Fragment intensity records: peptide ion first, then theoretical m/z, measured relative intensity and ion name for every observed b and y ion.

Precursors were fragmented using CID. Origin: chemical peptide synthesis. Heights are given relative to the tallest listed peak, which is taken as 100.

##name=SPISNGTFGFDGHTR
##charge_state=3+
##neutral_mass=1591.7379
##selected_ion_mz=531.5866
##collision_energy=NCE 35
idx,mass/charge,Abund,assignment
1,175.119,1.52,y1
2,185.092,4.22,b2
3,207.116,0.57,y3²⁺
4,235.627,2.62,y4²⁺
5,276.167,3.24,y2
6,293.141,2.04,y5²⁺
7,298.176,7.20,b3
8,366.675,5.47,y6²⁺
9,385.208,4.75,b4
10,395.186,7.20,y7²⁺
11,413.226,3.55,y3
12,468.720,8.91,y8²⁺
13,470.247,22.33,y4
14,499.251,7.74,b5
15,547.754,7.02,y10²⁺
16,556.273,1.05,b6
17,585.274,12.20,y5
18,604.776,24.12,y11²⁺
19,648.292,100.00,y12²⁺
20,657.320,2.80,b7
21,659.297,2.14,b13²⁺
22,704.834,58.84,y13²⁺
23,732.342,4.50,y6
24,753.360,2.75,y14²⁺
25,789.364,10.57,y7
26,804.389,0.77,b8
27,861.410,2.78,b9
28,936.432,4.06,y8
29,1008.479,0.19,b10
30,1037.480,0.50,y9
31,1094.501,0.54,y10
32,1123.505,0.57,b11
33,1180.527,0.03,b12
34,1208.544,0.05,y11

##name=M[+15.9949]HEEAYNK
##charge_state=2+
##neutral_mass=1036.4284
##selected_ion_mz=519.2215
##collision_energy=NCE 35
idx,mass/charge,Abund,assignment
1,147.113,2.83,y1
2,248.132,7.42,y4²⁺
3,261.156,19.81,y2
4,272.097,3.54,b4²⁺
5,285.102,23.99,b2
6,377.174,13.38,y6²⁺
7,389.147,28.17,b6²⁺
8,414.144,19.65,b3
9,424.219,31.71,y3
10,445.704,31.10,y7²⁺
11,446.169,31.10,b7²⁺
12,495.256,26.61,y4
13,543.187,28.76,b4
14,614.224,40.31,b5
15,624.299,26.25,y5
16,753.341,63.67,y6
17,777.287,100.00,b6
18,890.400,7.49,y7
19,891.330,16.04,b7

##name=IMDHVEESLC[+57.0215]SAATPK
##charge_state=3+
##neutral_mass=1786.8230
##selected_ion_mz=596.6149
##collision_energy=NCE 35
idx,mass/charge,Abund,assignment
1,173.110,0.41,y3²⁺
2,244.147,13.15,y5²⁺
3,244.166,13.15,y2
4,245.132,1.97,b2
5,249.112,0.53,b4²⁺
6,287.663,1.17,y6²⁺
7,345.213,25.29,y3
8,360.159,0.84,b3
9,363.168,1.10,b6²⁺
10,367.679,25.05,y7²⁺
11,416.250,13.60,y4
12,424.221,10.50,y8²⁺
13,427.689,4.10,b7²⁺
14,467.737,5.56,y9²⁺
15,471.205,12.71,b8²⁺
16,487.287,16.46,y5
17,497.218,1.65,b4
18,527.747,52.05,b9²⁺
19,532.258,3.11,y10²⁺
20,574.320,58.15,y6
21,596.779,0.18,y11²⁺
22,607.763,9.99,b10²⁺
23,646.314,0.72,y12²⁺
24,651.279,9.31,b11²⁺
25,686.797,15.43,b12²⁺
26,722.316,46.02,b13²⁺
27,725.329,4.34,b6
28,734.350,100.00,y7
29,772.840,50.88,b14²⁺
30,821.366,1.32,b15²⁺
31,837.877,3.57,y15²⁺
32,847.434,7.64,y8
33,854.371,8.86,b7
34,934.466,2.09,y9
35,941.403,25.32,b8
36,1054.487,14.25,b9
37,1063.509,0.66,y10
38,1214.518,1.12,b10
39,1301.550,0.07,b11
40,1372.587,0.06,b12

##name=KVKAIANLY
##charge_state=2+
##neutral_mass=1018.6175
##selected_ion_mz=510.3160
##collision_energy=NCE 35
idx,mass/charge,Abund,assignment
1,182.081,19.95,y1
2,228.171,22.83,b2
3,270.697,0.78,b5²⁺
4,295.165,40.48,y2
5,306.216,0.97,b6²⁺
6,356.266,9.86,b3
7,363.237,7.48,b7²⁺
8,396.734,2.55,y7²⁺
9,409.208,9.74,y3
10,419.779,100.00,b8²⁺
11,427.303,8.44,b4
12,446.269,0.66,y8²⁺
13,480.245,18.27,y4
14,540.387,52.44,b5
15,593.329,5.71,y5
16,611.424,47.19,b6
17,664.366,7.14,y6
18,725.467,55.62,b7
19,792.461,18.86,y7
20,838.551,37.89,b8
21,891.530,28.12,y8

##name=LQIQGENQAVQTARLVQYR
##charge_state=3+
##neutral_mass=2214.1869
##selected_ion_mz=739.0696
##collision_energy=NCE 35
idx,mass/charge,Abund,assignment
1,242.150,100.00,b2
2,338.182,3.98,y2
3,355.234,39.52,b3
4,417.751,2.68,y6²⁺
5,453.269,1.86,y7²⁺
6,466.241,7.18,y3
7,483.293,26.10,b4
8,503.793,13.58,y8²⁺
9,540.314,7.07,b5
10,565.309,3.80,y4
11,567.823,28.72,y9²⁺
12,617.357,12.60,y10²⁺
13,652.875,40.12,y11²⁺
14,669.357,12.89,b6
15,678.393,3.38,y5
16,716.905,24.27,y12²⁺
17,769.408,0.53,b14²⁺
18,783.400,1.93,b7
19,825.950,2.46,b15²⁺
20,834.494,0.39,y6
21,905.532,2.92,y7
22,911.458,4.22,b8
23,939.513,1.61,b17²⁺
24,982.495,1.09,b9
25,1021.045,0.57,b18²⁺
26,1051.559,2.93,y18²⁺
27,1081.564,4.13,b10
28,1209.622,1.57,b11
29,1310.670,0.48,b12
30,1381.707,0.54,b13

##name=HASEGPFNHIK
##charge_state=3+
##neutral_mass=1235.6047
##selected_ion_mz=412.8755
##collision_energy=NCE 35
idx,mass/charge,Abund,assignment
1,147.113,9.79,y1
2,199.132,0.91,y3²⁺
3,209.103,12.94,b2
4,213.093,1.48,b4²⁺
5,241.603,0.82,b5²⁺
6,256.153,3.09,y4²⁺
7,260.197,11.31,y2
8,290.130,6.94,b6²⁺
9,296.135,2.32,b3
10,329.687,1.13,y5²⁺
11,363.664,3.67,b7²⁺
12,378.214,32.15,y6²⁺
13,397.256,10.80,y3
14,406.724,100.00,y7²⁺
15,420.685,0.17,b8²⁺
16,425.178,14.26,b4
17,482.199,42.53,b5
18,489.215,22.47,b9²⁺
19,511.299,21.04,y4
20,514.762,11.63,y9²⁺
21,545.757,23.55,b10²⁺
22,550.280,11.78,y10²⁺
23,579.252,2.84,b6
24,658.367,18.68,y5
25,726.321,1.27,b7
26,755.420,3.58,y6
27,812.441,2.37,y7
28,840.363,3.85,b8
29,941.484,0.24,y8
30,977.422,1.15,b9

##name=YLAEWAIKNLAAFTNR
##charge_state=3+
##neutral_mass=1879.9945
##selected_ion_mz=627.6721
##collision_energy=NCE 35
idx,mass/charge,Abund,assignment
1,175.119,1.09,y1
2,195.608,0.54,y3²⁺
3,269.143,3.70,y4²⁺
4,277.155,5.71,b2
5,289.162,5.86,y2
6,340.180,16.16,y6²⁺
7,348.192,3.02,b3
8,390.210,23.10,y3
9,453.743,2.29,y8²⁺
10,477.234,5.73,b4
11,488.269,3.94,b8²⁺
12,517.791,5.24,y9²⁺
13,537.278,66.99,y4
14,545.290,23.50,b9²⁺
15,574.333,6.42,y10²⁺
16,601.832,34.30,b10²⁺
17,608.315,100.00,y5
18,637.351,36.89,b11²⁺
19,663.314,5.91,b5
20,672.869,84.03,b12²⁺
21,679.352,26.88,y6
22,702.891,12.23,y12²⁺
23,734.351,5.68,b6
24,746.403,28.56,b13²⁺
25,767.412,5.62,y13²⁺
26,792.436,3.64,y7
27,796.927,27.42,b14²⁺
28,802.931,23.40,y14²⁺
29,847.435,20.69,b7
30,906.479,4.03,y8
31,975.530,2.48,b8
32,1089.573,6.00,b9
33,1147.658,0.23,y10
34,1202.657,1.79,b10
35,1218.695,0.17,y11
36,1273.694,1.03,b11
37,1344.731,0.38,b12
38,1404.775,0.32,y12

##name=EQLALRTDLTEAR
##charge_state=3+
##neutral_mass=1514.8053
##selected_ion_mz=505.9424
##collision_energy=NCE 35
idx,mass/charge,Abund,assignment
1,175.119,0.39,y1
2,188.103,0.06,y3²⁺
3,238.627,3.00,y4²⁺
4,246.156,4.89,y2
5,258.108,2.93,b2
6,295.169,3.63,y5²⁺
7,352.682,0.59,y6²⁺
8,356.211,0.16,b6²⁺
9,371.193,1.10,b3
10,375.199,9.16,y3
11,403.206,2.61,y7²⁺
12,406.735,0.31,b7²⁺
13,442.230,1.11,b4
14,464.248,1.12,b8²⁺
15,476.246,22.46,y4
16,481.257,100.00,y8²⁺
17,520.790,0.89,b9²⁺
18,537.799,80.32,y9²⁺
19,555.314,0.57,b5
20,571.314,0.69,b10²⁺
21,573.317,37.28,y10²⁺
22,589.330,13.33,y5
23,629.859,24.88,y11²⁺
24,635.836,2.39,b11²⁺
25,671.354,0.50,b12²⁺
26,704.357,3.11,y6
27,711.415,0.12,b6
28,805.405,5.10,y7
29,812.462,0.14,b7
30,927.489,0.13,b8
31,961.506,0.03,y8
32,1040.573,0.11,b9
33,1074.590,0.02,y9

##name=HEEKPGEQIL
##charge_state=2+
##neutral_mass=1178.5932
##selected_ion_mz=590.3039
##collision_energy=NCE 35
idx,mass/charge,Abund,assignment
1,245.186,1.38,y2
2,267.109,17.43,b2
3,311.153,0.08,b5²⁺
4,339.664,0.32,b6²⁺
5,373.245,1.29,y3
6,396.151,5.94,b3
7,404.185,3.56,b7²⁺
8,457.253,0.51,y8²⁺
9,468.215,12.23,b8²⁺
10,502.287,10.67,y4
11,521.774,0.45,y9²⁺
12,524.757,100.00,b9²⁺
13,559.309,2.55,y5
14,621.299,0.35,b5
15,656.361,14.76,y6
16,678.321,0.73,b6
17,784.456,6.95,y7
18,807.363,7.46,b7
19,913.499,20.40,y8
20,935.422,4.26,b8
21,1042.542,13.84,y9
22,1048.506,0.10,b9

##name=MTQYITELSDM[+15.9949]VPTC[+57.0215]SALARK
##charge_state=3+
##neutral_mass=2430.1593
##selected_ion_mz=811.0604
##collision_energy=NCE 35
idx,mass/charge,Abund,assignment
1,233.095,0.33,b2
2,244.171,0.32,y4²⁺
3,279.690,0.12,y5²⁺
4,303.214,0.37,y2
5,323.206,0.16,y6²⁺
6,361.154,4.35,b3
7,374.251,0.75,y3
8,403.221,0.95,y7²⁺
9,487.335,0.68,y4
10,502.271,14.65,y9²⁺
11,524.217,9.37,b4
12,551.805,2.28,y10²⁺
13,558.372,0.85,y5
14,625.323,5.68,y11²⁺
15,637.301,10.38,b5
16,645.404,1.87,y6
17,682.837,16.42,y12²⁺
18,726.353,27.91,y13²⁺
19,738.349,5.75,b6
20,782.895,36.94,y14²⁺
21,805.435,0.59,y7
22,847.416,25.10,y15²⁺
23,867.392,4.82,b7
24,897.940,100.00,y16²⁺
25,906.483,1.12,y8
26,980.476,6.85,b8
27,1003.535,3.92,y9
28,1067.508,3.09,b9
29,1102.604,3.18,y10
30,1143.034,3.27,b20²⁺
31,1182.535,0.50,b10
32,1249.639,1.34,y11
33,1329.570,0.42,b11
34,1364.666,0.52,y12
35,1428.639,2.22,b12
36,1451.698,0.09,y13
37,1564.782,0.04,y14
38,1626.739,0.07,b14
39,1944.839,0.04,b17

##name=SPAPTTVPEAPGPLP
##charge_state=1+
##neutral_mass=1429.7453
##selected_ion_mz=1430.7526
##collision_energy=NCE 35
idx,mass/charge,Abund,assignment
1,480.282,30.47,y5
2,551.319,9.30,y6
3,654.346,14.10,b7
4,751.398,3.28,b8
5,777.414,100.00,y8
6,876.483,5.27,y9
7,880.441,8.08,b9
8,951.478,76.95,b10
9,977.530,2.01,y10
10,1048.531,2.06,b11
11,1105.552,5.86,b12
12,1175.631,34.08,y12
13,1202.605,2.73,b13
14,1246.668,11.95,y13
15,1315.689,72.66,b14
16,1343.721,3.99,y14